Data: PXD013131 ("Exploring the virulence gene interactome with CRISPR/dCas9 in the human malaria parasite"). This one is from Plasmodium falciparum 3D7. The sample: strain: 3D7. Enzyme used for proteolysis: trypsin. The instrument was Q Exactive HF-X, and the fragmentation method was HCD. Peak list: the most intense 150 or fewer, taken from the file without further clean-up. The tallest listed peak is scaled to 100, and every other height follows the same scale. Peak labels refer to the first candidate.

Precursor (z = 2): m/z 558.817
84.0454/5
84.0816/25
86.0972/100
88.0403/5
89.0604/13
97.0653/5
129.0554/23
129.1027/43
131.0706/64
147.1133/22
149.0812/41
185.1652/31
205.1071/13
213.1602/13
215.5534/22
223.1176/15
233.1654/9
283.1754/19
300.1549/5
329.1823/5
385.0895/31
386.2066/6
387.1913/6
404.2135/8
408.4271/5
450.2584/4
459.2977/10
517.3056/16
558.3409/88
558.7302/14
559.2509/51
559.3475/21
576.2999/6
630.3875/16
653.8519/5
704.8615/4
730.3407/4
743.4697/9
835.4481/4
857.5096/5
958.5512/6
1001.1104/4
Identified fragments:
y(1) +K 147.11
y(3) +QE 404.21
y(4) +I 517.31
y(5) +L 630.39
y(6) +L 743.47
y(7) +N 857.51
y(8) +T 958.55
y(1)-H2O 129.10
y(3)-H2O 386.21
y(3)-NH3 387.19
internal TNL 329.18
imm. E-H2O 84.05
imm. K-NH3 84.08
imm. L/I 86.10
Top candidate: SATNLLIQEK (0.99)
Mods: none; Matched intensity: 34%; Source protein: histone deacetylase (PF3D7_1472200, A0A144A4T0); Location: 1538-1547; Protein's organism: Plasmodium falciparum; Observed mass: 1115.619 Da; Order not shown by the fragments: S1-A2, Q8-E9